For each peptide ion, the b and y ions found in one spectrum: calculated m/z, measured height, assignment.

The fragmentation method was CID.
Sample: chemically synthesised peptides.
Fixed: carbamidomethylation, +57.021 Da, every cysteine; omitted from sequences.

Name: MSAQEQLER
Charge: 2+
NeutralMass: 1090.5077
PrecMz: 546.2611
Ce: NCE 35
msms:
  - [175.119, 18, "y1"]
  - [219.080, 27, "b2"]
  - [273.156, 3, "y4^2+"]
  - [290.117, 12, "b3"]
  - [304.162, 43, "y2"]
  - [337.677, 1, "y5^2+"]
  - [401.706, 11, "y6^2+"]
  - [417.246, 39, "y3"]
  - [418.175, 32, "b4"]
  - [437.225, 59, "y7^2+"]
  - [480.741, 29, "y8^2+"]
  - [674.347, 100, "y5"]
  - [675.277, 39, "b6"]
  - [788.361, 19, "b7"]
  - [802.405, 62, "y6"]
  - [873.442, 96, "y7"]
  - [917.403, 20, "b8"]
  - [960.474, 51, "y8"]

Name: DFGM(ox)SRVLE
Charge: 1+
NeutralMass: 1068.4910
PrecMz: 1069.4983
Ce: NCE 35
msms:
  - [320.124, 1, "b3"]
  - [360.213, 1, "y3"]
  - [467.159, 1, "b4"]
  - [516.314, 1, "y4"]
  - [554.192, 1, "b5"]
  - [603.346, 1, "y5"]
  - [710.293, 2, "b6"]
  - [750.381, 1, "y6"]
  - [807.403, 3, "y7"]
  - [809.361, 1, "b7"]
  - [922.445, 9, "b8"]
  - [954.471, 100, "y8"]

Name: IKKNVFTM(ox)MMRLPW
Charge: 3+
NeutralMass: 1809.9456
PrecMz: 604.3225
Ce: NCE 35
msms:
  - [205.097, 23, "y1"]
  - [242.186, 3, "b2"]
  - [286.171, 1, "y4^2+"]
  - [292.200, 5, "b5^2+"]
  - [302.150, 23, "y2"]
  - [351.691, 2, "y5^2+"]
  - [365.734, 2, "b6^2+"]
  - [370.281, 2, "b3"]
  - [415.234, 4, "y3"]
  - [416.258, 5, "b7^2+"]
  - [417.212, 3, "y6^2+"]
  - [484.324, 4, "b4"]
  - [541.253, 14, "y8^2+"]
  - [555.296, 12, "b9^2+"]
  - [571.335, 14, "y4"]
  - [583.393, 29, "b5"]
  - [614.787, 2, "y9^2+"]
  - [620.816, 3, "b10^2+"]
  - [664.322, 3, "y10^2+"]
  - [702.376, 19, "y5"]
  - [721.343, 2, "y11^2+"]
  - [730.461, 8, "b6"]
  - [755.409, 56, "b12^2+"]
  - [785.391, 41, "y12^2+"]
  - [803.935, 100, "b13^2+"]
  - [831.509, 6, "b7"]
  - [833.416, 17, "y6"]
  - [849.438, 12, "y13^2+"]
  - [978.544, 1, "b8"]
  - [980.451, 5, "y7"]
  - [1081.499, 3, "y8"]
  - [1109.585, 1, "b9"]
  - [1228.568, 1, "y9"]
  - [1240.625, 1, "b10"]
  - [1441.679, 1, "y11"]

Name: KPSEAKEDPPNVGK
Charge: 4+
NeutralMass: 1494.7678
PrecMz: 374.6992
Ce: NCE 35
msms:
  - [113.581, 1, "b2^2+"]
  - [147.113, 1, "y1"]
  - [152.105, 2, "y3^2+"]
  - [157.097, 1, "b3^2+"]
  - [204.134, 15, "y2"]
  - [209.126, 1, "y4^2+"]
  - [214.459, 1, "b6^3+"]
  - [221.618, 1, "b4^2+"]
  - [226.155, 4, "b2"]
  - [257.653, 7, "y5^2+"]
  - [295.815, 1, "b8^3+"]
  - [303.203, 27, "y3"]
  - [306.179, 10, "y6^2+"]
  - [313.187, 3, "b3"]
  - [321.184, 1, "b6^2+"]
  - [328.166, 3, "b9^3+"]
  - [328.510, 3, "y9^3+"]
  - [360.517, 14, "b10^3+"]
  - [385.706, 1, "b7^2+"]
  - [398.531, 16, "b11^3+"]
  - [417.246, 49, "y4"]
  - [424.214, 4, "y12^3+"]
  - [428.214, 6, "y8^2+"]
  - [431.554, 2, "b12^3+"]
  - [442.230, 7, "b4"]
  - [443.219, 100, "b8^2+"]
  - [450.561, 2, "b13^3+"]
  - [456.565, 5, "y13^3+"]
  - [491.746, 88, "b9^2+"]
  - [492.261, 67, "y9^2+"]
  - [513.267, 2, "b5"]
  - [514.298, 16, "y5"]
  - [527.780, 1, "y10^2+"]
  - [540.272, 11, "b10^2+"]
  - [592.301, 1, "y11^2+"]
  - [597.293, 38, "b11^2+"]
  - [611.351, 1, "y6"]
  - [635.817, 1, "y12^2+"]
  - [641.362, 1, "b6"]
  - [675.338, 1, "b13^2+"]
  - [684.344, 1, "y13^2+"]
  - [726.378, 1, "y7"]
  - [770.404, 1, "b7"]
  - [855.421, 1, "y8"]
  - [885.431, 1, "b8"]

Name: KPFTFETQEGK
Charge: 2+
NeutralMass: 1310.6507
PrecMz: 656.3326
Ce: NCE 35
msms:
  - [204.134, 13, "y2"]
  - [226.155, 15, "b2"]
  - [311.173, 1, "b5^2+"]
  - [333.177, 7, "y3"]
  - [346.167, 5, "y6^2+"]
  - [373.223, 6, "b3"]
  - [375.695, 1, "b6^2+"]
  - [419.701, 1, "y7^2+"]
  - [426.219, 1, "b7^2+"]
  - [461.235, 6, "y4"]
  - [470.225, 1, "y8^2+"]
  - [474.271, 8, "b4"]
  - [490.248, 1, "b8^2+"]
  - [543.759, 4, "y9^2+"]
  - [554.769, 1, "b9^2+"]
  - [562.283, 31, "y5"]
  - [583.280, 43, "b10^2+"]
  - [592.285, 55, "y10^2+"]
  - [621.340, 11, "b5"]
  - [691.326, 19, "y6"]
  - [750.382, 20, "b6"]
  - [838.394, 39, "y7"]
  - [851.430, 10, "b7"]
  - [939.442, 86, "y8"]
  - [979.488, 14, "b8"]
  - [1086.510, 74, "y9"]
  - [1108.531, 49, "b9"]
  - [1165.552, 21, "b10"]
  - [1183.563, 100, "y10"]

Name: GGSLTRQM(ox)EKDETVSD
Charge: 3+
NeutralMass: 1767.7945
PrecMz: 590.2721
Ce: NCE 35
msms:
  - [202.082, 1, "b3"]
  - [221.077, 19, "y2"]
  - [315.166, 1, "b4"]
  - [320.145, 1, "y3"]
  - [350.690, 1, "b7^2+"]
  - [416.214, 1, "b5"]
  - [421.193, 1, "y4"]
  - [424.208, 1, "b8^2+"]
  - [461.704, 1, "y8^2+"]
  - [488.729, 1, "b9^2+"]
  - [535.221, 1, "y9^2+"]
  - [550.235, 1, "y5"]
  - [552.777, 2, "b10^2+"]
  - [572.315, 5, "b6"]
  - [599.251, 1, "y10^2+"]
  - [610.290, 1, "b11^2+"]
  - [665.262, 1, "y6"]
  - [674.812, 3, "b12^2+"]
  - [677.301, 1, "y11^2+"]
  - [700.374, 1, "b7"]
  - [725.336, 9, "b13^2+"]
  - [727.825, 8, "y12^2+"]
  - [774.870, 100, "b14^2+"]
  - [784.367, 2, "y13^2+"]
  - [793.357, 1, "y7"]
  - [818.386, 60, "b15^2+"]
  - [827.883, 1, "y14^2+"]
  - [847.409, 1, "b8"]
  - [856.394, 1, "y15^2+"]
  - [922.400, 1, "y8"]
  - [976.452, 1, "b9"]
  - [1069.435, 1, "y9"]
  - [1104.547, 1, "b10"]
  - [1219.574, 1, "b11"]
  - [1348.616, 1, "b12"]

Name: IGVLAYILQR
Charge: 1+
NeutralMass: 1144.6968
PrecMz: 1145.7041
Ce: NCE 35
msms:
  - [383.265, 4, "b4"]
  - [416.262, 16, "y3"]
  - [454.302, 13, "b5"]
  - [529.346, 16, "y4"]
  - [617.366, 100, "b6"]
  - [692.409, 14, "y5"]
  - [730.450, 65, "b7"]
  - [763.446, 14, "y6"]
  - [843.534, 24, "b8"]
  - [876.530, 8, "y7"]
  - [971.592, 16, "b9"]
  - [975.599, 12, "y8"]
  - [1032.620, 9, "y9"]

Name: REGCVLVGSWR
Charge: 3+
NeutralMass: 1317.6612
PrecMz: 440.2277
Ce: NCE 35
msms:
  - [172.090, 1, "b3^2+"]
  - [175.119, 2, "y1"]
  - [181.103, 15, "y2^2+"]
  - [224.619, 1, "y3^2+"]
  - [252.105, 3, "b4^2+"]
  - [253.130, 2, "y4^2+"]
  - [286.151, 1, "b2"]
  - [301.639, 7, "b5^2+"]
  - [302.664, 25, "y5^2+"]
  - [343.172, 2, "b3"]
  - [358.181, 77, "b6^2+"]
  - [359.206, 13, "y6^2+"]
  - [361.198, 3, "y2"]
  - [407.716, 100, "b7^2+"]
  - [408.740, 54, "y7^2+"]
  - [448.230, 53, "y3"]
  - [479.742, 4, "b9^2+"]
  - [503.203, 18, "b4"]
  - [505.252, 80, "y4"]
  - [602.271, 33, "b5"]
  - [604.320, 46, "y5"]
  - [715.356, 22, "b6"]
  - [717.404, 4, "y6"]
  - [814.424, 1, "b7"]
  - [816.473, 1, "y7"]
  - [958.477, 1, "b9"]
  - [1033.525, 1, "y9"]

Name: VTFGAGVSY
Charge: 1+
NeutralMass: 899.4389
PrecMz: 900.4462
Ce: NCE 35
msms:
  - [269.113, 1, "y2"]
  - [348.192, 1, "b3"]
  - [368.182, 2, "y3"]
  - [405.213, 1, "b4"]
  - [425.203, 1, "y4"]
  - [476.250, 9, "b5"]
  - [496.240, 4, "y5"]
  - [533.272, 27, "b6"]
  - [553.262, 16, "y6"]
  - [632.340, 100, "b7"]
  - [700.330, 44, "y7"]
  - [719.372, 35, "b8"]
  - [801.378, 3, "y8"]

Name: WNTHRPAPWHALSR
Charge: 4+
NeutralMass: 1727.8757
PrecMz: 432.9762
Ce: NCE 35
msms:
  - [175.119, 5, "y1"]
  - [188.121, 1, "y3^2+"]
  - [195.115, 2, "y5^3+"]
  - [223.640, 4, "y4^2+"]
  - [232.451, 1, "b5^3+"]
  - [257.142, 2, "y6^3+"]
  - [262.151, 13, "y2"]
  - [270.122, 1, "b4^2+"]
  - [288.481, 2, "b7^3+"]
  - [289.493, 1, "y7^3+"]
  - [292.169, 14, "y5^2+"]
  - [301.130, 7, "b2"]
  - [313.172, 2, "y8^3+"]
  - [345.523, 22, "y9^3+"]
  - [348.172, 13, "b5^2+"]
  - [375.235, 58, "y3"]
  - [382.858, 10, "b9^3+"]
  - [385.209, 10, "y6^2+"]
  - [396.699, 6, "b6^2+"]
  - [397.556, 17, "y10^3+"]
  - [402.177, 5, "b3"]
  - [428.544, 2, "b10^3+"]
  - [433.735, 9, "y7^2+"]
  - [443.243, 19, "y11^3+"]
  - [446.272, 100, "y4"]
  - [452.223, 16, "b11^3+"]
  - [469.254, 9, "y8^2+"]
  - [476.925, 74, "y12^3+"]
  - [480.744, 5, "b8^2+"]
  - [514.939, 87, "y13^3+"]
  - [517.780, 54, "y9^2+"]
  - [518.929, 32, "b13^3+"]
  - [539.236, 25, "b4"]
  - [573.783, 3, "b9^2+"]
  - [583.331, 15, "y5"]
  - [595.831, 2, "y10^2+"]
  - [642.313, 6, "b10^2+"]
  - [664.360, 7, "y11^2+"]
  - [695.337, 2, "b5"]
  - [734.373, 1, "b12^2+"]
  - [769.410, 1, "y6"]
  - [863.427, 1, "b7"]
  - [866.463, 5, "y7"]
  - [937.500, 1, "y8"]
  - [960.480, 1, "b8"]
  - [1034.553, 1, "y9"]
  - [1327.713, 1, "y11"]

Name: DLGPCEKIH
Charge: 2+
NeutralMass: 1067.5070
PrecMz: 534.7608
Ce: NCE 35
msms:
  - [156.077, 7, "y1"]
  - [229.118, 5, "b2"]
  - [269.161, 3, "y2"]
  - [286.140, 2, "b3"]
  - [343.668, 2, "y5^2+"]
  - [383.193, 2, "b4"]
  - [392.195, 37, "y6^2+"]
  - [397.256, 6, "y3"]
  - [420.705, 100, "y7^2+"]
  - [457.226, 1, "b8^2+"]
  - [477.247, 62, "y8^2+"]
  - [526.298, 30, "y4"]
  - [543.223, 1, "b5"]
  - [672.266, 3, "b6"]
  - [686.329, 7, "y5"]
  - [783.382, 12, "y6"]
  - [800.361, 3, "b7"]
  - [840.403, 22, "y7"]
  - [913.445, 28, "b8"]
  - [953.487, 1, "y8"]

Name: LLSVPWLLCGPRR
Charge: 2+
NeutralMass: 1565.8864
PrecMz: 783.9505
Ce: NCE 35
msms:
  - [227.175, 4, "b2"]
  - [314.207, 13, "b3"]
  - [331.220, 2, "y2"]
  - [413.276, 5, "b4"]
  - [428.273, 5, "y3"]
  - [436.250, 8, "y7^2+"]
  - [485.294, 11, "y4"]
  - [510.329, 5, "b5"]
  - [529.290, 4, "y8^2+"]
  - [577.816, 100, "y9^2+"]
  - [627.350, 46, "y10^2+"]
  - [645.325, 15, "y5"]
  - [696.408, 28, "b6"]
  - [727.408, 42, "y12^2+"]
  - [758.409, 21, "y6"]
  - [809.492, 4, "b7"]
  - [871.493, 20, "y7"]
  - [922.576, 1, "b8"]
  - [1057.572, 5, "y8"]
  - [1082.607, 4, "b9"]
  - [1139.628, 6, "b10"]
  - [1154.625, 43, "y9"]
  - [1236.681, 6, "b11"]
  - [1253.694, 3, "y10"]
  - [1340.726, 3, "y11"]
  - [1392.782, 27, "b12"]